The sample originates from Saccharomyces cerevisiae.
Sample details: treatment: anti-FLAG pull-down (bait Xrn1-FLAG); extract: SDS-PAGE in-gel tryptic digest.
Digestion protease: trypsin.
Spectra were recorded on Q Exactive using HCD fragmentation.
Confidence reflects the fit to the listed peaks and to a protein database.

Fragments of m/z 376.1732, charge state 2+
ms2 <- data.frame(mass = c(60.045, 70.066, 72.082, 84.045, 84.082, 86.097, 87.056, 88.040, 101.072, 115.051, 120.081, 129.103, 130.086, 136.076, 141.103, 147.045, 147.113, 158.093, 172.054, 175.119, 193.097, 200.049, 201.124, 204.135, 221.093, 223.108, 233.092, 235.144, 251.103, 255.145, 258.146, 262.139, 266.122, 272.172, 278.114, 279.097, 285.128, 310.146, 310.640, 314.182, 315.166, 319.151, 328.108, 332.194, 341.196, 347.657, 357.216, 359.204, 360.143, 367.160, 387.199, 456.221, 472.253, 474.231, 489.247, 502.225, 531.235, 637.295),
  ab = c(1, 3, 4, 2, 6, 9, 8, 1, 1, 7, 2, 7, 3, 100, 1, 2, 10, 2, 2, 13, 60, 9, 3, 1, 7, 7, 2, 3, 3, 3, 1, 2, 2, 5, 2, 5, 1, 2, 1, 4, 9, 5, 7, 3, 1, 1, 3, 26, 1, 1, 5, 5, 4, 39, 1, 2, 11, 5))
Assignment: GGYDSPR
Assignment confidence: confident
Calculated mass: 750.3297 Da
Precursor error: +2.9 ppm
Explained intensity: 70%
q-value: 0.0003
Protein: Serine/arginine (SR)-type shuttling mRNA binding protein NPL3 (NPL3, Q01560)
Organism: Saccharomyces cerevisiae
Peak assignments: 136.076: immonium Y, 193.097: int GY-CO, 474.231: y4+, 359.204: y3+, 175.119: y1+, 87.056: a2+, 115.051: b2+, 221.093: int GY, 637.295: y5+, 272.172: y2+, 319.151: y5++, 279.097: int YD, 456.221: y4-H2O+, 251.103: int YD-CO, 255.145: y2-NH3+, 70.066: immonium P, 278.114: b3+, 310.146: y5-H2O++, 158.093: y1-NH3+, 310.640: y5-NH3++, 341.196: y3-H2O+, 88.040: immonium D, 60.045: immonium S